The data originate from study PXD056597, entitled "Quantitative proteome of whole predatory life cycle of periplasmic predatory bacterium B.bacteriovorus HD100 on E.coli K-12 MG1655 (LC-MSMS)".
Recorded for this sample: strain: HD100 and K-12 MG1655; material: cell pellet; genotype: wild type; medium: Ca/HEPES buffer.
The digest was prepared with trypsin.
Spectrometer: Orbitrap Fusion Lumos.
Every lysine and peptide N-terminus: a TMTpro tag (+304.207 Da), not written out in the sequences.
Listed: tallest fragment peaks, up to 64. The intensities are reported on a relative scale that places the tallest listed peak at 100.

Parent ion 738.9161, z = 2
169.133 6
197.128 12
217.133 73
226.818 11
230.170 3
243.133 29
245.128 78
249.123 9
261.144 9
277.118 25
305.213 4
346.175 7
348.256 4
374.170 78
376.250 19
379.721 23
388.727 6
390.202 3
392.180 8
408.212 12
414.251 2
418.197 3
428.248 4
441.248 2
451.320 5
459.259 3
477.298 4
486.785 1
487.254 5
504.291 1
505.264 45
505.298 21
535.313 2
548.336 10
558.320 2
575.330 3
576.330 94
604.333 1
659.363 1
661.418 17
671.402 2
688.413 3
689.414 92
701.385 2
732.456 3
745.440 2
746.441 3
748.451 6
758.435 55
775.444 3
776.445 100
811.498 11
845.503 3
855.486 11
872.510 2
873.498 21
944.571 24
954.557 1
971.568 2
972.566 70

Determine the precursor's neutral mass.
Using (m/z − 1.00728) × 2, the mass is 1475.818 Da.

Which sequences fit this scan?
#1 AEAISPVPFEI (0.99)

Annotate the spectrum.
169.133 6 int(PV-CO)
197.128 12 int(PV)
217.133 73 int(PF-CO)
226.818 11 ?
230.170 3 ?
243.133 29 y2-H2O
245.128 78 int(PF)
249.123 9 int(FE-CO)
261.144 9 y2
277.118 25 int(FE)
305.213 4 intact tag
346.175 7 ?
348.256 4 a1
374.170 78 int(PFE)
376.250 19 b1
379.721 23 ?
388.727 6 ?
390.202 3 y3-H2O
392.180 8 ?
408.212 12 y3
414.251 2 ?
418.197 3 ?
428.248 4 ?
441.248 2 int(PVPF)
451.320 5 ?
459.259 3 ?
477.298 4 a2
486.785 1 ?
487.254 5 y4-H2O
504.291 1 ?
505.264 45 y4
505.298 21 ?
535.313 2 ?
548.336 10 a3
558.320 2 b3-H2O
575.330 3 ?
576.330 94 b3
604.333 1 y5
659.363 1 ?
661.418 17 a4
671.402 2 b4-H2O
688.413 3 ?
689.414 92 b4
701.385 2 y6
732.456 3 ?
745.440 2 ?
746.441 3 ?
748.451 6 a5
758.435 55 b5-H2O
775.444 3 ?
776.445 100 b5
811.498 11 ?
845.503 3 a6
855.486 11 b6-H2O
872.510 2 ?
873.498 21 b6
944.571 24 a7
954.557 1 b7-H2O
971.568 2 ?
972.566 70 b7